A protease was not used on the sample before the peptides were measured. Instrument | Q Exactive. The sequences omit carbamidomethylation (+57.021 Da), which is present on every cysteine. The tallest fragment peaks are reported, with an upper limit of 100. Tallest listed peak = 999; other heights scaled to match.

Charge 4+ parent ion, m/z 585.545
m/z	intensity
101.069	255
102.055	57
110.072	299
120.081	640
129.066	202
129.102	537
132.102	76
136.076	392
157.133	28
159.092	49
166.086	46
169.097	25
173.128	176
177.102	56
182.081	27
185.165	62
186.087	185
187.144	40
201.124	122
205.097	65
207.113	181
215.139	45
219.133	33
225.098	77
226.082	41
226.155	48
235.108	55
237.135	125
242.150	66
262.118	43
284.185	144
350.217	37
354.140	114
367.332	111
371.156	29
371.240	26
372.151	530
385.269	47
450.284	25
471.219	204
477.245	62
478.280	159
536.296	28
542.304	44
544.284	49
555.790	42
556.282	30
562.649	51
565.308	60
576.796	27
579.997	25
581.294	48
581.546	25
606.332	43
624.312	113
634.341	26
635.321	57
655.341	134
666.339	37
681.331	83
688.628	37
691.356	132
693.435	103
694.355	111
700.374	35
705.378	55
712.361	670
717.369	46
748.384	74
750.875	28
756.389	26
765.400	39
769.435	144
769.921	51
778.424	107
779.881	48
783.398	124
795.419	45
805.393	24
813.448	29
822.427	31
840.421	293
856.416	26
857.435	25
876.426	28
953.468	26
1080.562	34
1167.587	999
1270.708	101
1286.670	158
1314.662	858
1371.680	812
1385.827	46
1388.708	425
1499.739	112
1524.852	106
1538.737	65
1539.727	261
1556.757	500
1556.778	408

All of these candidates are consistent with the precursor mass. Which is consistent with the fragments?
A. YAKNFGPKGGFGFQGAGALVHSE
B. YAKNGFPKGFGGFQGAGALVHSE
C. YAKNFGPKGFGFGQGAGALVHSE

Option C, YAKNFGPKGFGFGQGAGALVHSE. Matches among the b and y ions: 14 for A, 14 for B and 16 for C.

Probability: 99%
Marked peaks:
372.15,y3
471.22,y4
655.34,y6
712.36,y7
783.40,y8
840.42,y9
235.11,b2
477.25,b4
624.31,b5
681.33,b6
555.79,b10 2+
1167.59,b11
1314.66,b12
1371.68,b13
1499.74,b14
1556.76,b15
354.14,y3-H2O
694.36,y7-H2O
1539.73,b15-NH3
805.39,b16-H2O 2+
207.11,a2
1286.67,a12
129.07,internal GA
177.10,internal FG-CO
186.09,internal GQ
205.10,internal FG
225.10,internal HS
226.16,internal PK
237.14,internal VH
242.15,internal GAL
262.12,internal NF
350.22,internal LVH
101.07,imm(Q)
102.06,imm(E)
110.07,imm(H)
120.08,imm(F)
136.08,imm(Y)